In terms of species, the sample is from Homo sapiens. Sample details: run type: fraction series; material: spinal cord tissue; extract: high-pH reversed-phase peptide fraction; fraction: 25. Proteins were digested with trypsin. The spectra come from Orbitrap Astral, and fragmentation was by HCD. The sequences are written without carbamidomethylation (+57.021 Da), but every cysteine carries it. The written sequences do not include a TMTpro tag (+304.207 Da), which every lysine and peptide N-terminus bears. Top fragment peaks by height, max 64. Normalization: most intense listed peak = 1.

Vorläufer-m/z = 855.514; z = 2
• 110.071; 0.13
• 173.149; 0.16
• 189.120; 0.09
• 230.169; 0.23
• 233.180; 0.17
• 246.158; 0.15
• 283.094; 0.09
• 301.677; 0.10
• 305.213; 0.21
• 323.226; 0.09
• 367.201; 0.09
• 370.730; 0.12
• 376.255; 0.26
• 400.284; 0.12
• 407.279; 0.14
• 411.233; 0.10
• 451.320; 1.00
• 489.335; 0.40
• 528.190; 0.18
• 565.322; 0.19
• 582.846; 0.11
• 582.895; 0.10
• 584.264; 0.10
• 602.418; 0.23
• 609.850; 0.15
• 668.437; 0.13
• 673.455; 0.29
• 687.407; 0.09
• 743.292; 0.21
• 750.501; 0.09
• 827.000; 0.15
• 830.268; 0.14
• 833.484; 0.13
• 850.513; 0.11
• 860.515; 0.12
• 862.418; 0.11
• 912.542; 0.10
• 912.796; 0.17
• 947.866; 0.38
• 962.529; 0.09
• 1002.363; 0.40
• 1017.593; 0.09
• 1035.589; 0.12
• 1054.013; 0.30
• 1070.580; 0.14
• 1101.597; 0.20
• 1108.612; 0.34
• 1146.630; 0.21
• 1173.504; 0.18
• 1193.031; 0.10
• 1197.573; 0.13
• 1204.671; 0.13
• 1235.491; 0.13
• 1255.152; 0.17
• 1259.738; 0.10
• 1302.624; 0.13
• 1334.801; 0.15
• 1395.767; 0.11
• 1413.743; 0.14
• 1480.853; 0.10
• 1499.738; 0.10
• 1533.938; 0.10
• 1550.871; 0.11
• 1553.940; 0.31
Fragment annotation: 451.320 [y1], 1108.612 [y7], 1334.801 [y9], 376.255 [b1], 489.335 [b2], 602.418 [b3], 673.455 [b4], 833.484 [b5], 1146.630 [b8], 860.515 [y5-NH3], 1204.671 [y8-NH3], 305.213 [intact tag]
Top hit: ALLACQGQLK - 99%
Modified residues: only the fixed ones
Formula: C63[13C]14H134N16[15N]4O20S
Monoisotopic mass: 1709.0155 Da
Backbone bonds with an ion: 7 of 9
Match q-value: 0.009
Protein match: Intermembrane lipid transfer protein VPS13D (VPS13D, Q5THJ4)
Protein's organism: Homo sapiens
Measured neutral mass: 1709.013 Da